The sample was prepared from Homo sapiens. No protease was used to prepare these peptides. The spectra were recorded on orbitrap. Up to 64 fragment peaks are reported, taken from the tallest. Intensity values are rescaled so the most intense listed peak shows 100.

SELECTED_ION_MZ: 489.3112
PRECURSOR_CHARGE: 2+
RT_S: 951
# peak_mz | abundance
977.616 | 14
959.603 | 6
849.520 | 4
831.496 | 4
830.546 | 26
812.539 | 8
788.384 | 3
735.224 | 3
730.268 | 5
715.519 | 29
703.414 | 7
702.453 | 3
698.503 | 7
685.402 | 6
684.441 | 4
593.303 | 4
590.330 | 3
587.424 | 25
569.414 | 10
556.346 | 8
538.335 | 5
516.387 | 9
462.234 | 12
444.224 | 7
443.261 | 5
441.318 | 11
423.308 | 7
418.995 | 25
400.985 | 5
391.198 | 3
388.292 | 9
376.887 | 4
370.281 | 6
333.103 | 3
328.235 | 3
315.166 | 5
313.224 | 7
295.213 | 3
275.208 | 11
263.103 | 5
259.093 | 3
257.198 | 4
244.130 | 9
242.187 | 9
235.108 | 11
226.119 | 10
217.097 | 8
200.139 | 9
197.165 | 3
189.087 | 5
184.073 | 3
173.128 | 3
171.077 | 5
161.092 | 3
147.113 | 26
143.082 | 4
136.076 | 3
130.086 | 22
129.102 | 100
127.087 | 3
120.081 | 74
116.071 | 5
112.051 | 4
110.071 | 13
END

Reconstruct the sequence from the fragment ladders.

Since the precursor at m/z 489.3112 has charge 2+, its neutral mass is 976.608 Da.

With water plus a proton (19.018) as the starting point, the y ladder from the C-terminus reads:
y1 147.113: +128.095 = K
y2 275.208: +128.095 = K
y3 388.292: +113.084 = L/I
y4 516.387: +128.095 = K
y5 587.424: +71.037 = A
y6 715.519: +128.095 = K
y7 830.546: +115.027 = D
From the last y ion up to MH+: 147.07 = F

b-ion ladder, read starting at the N-terminus, from a single proton (1.007):
b2 263.103: +262.096 = a gap (could be D + F, or M + M, in either order)
b3 391.198: +128.095 = K
b4 462.234: +71.036 = A
b5 590.330: +128.096 = K
b6 703.414: +113.084 = L/I
Last b ion to MH+ minus water: 256.19 = a gap consistent with K + K

Answer: the peptide is FDKAKLKK, with calculated mass 976.607 Da. Telling L from I takes more than these masses.

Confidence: 99%
Assignments: 147.113 = y1; 275.208 = y2; 388.292 = y3; 516.387 = y4; 587.424 = y5; 715.519 = y6; 830.546 = y7; 263.103 = b2; 391.198 = b3; 462.234 = b4; 590.330 = b5; 703.414 = b6; 129.102 = y1-H2O; 130.086 = y1-NH3; 257.198 = y2-H2O; 370.281 = y3-H2O; 812.539 = y7-H2O; 444.224 = b4-H2O; 685.402 = b6-H2O; 235.108 = a2; 977.616 = parent; 200.139 = internal KA; 242.187 = internal KL; 244.130 = internal DK; 313.224 = internal AKL; 315.166 = internal DKA; 328.235 = internal KAK; 441.318 = internal KAKL; 443.261 = internal DKAK; 120.081 = F immonium